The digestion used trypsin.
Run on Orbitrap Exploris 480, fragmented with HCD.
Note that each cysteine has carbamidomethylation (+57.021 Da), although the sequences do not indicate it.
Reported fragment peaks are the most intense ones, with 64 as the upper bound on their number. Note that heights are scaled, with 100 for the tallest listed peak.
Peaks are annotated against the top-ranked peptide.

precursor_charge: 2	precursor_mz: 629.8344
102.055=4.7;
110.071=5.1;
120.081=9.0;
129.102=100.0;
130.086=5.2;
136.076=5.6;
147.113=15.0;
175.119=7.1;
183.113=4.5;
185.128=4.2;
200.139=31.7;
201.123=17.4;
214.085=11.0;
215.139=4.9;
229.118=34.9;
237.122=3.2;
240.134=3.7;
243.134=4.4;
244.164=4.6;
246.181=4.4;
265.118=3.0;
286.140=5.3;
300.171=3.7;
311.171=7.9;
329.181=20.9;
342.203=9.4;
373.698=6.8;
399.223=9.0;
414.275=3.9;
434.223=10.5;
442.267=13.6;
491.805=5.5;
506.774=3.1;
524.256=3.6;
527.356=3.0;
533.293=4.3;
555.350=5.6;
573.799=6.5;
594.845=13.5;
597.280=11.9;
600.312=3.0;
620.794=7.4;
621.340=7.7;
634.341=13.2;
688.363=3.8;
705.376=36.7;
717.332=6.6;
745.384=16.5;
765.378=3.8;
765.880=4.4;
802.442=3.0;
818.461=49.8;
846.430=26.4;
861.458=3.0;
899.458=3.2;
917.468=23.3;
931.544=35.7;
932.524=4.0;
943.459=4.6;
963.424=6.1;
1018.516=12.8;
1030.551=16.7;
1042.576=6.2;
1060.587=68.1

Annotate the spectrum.
  102.06 Imm-E
  129.10 y1-H2O
  130.09 y1-NH3
  147.11 y1
  201.12 a2
  229.12 b2
  246.18 y2
  342.20 b3
  506.77 y10-H2O 2+
  688.36 y6
  745.38 y7
  846.43 y8
  899.46 y9-H2O
  917.47 y9
  1030.55 y10

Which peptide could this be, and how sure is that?
VELATGAQQDVK, 99%
Likely co-fragmented peptide: AKEIIATVSAEK [z=2] - b2 200.14, b3 329.18, y4 434.22, b4 442.27, y5 533.29, b5 555.35, y6 634.34, y7 705.38, y8 818.46, y9 931.54, y10 1060.59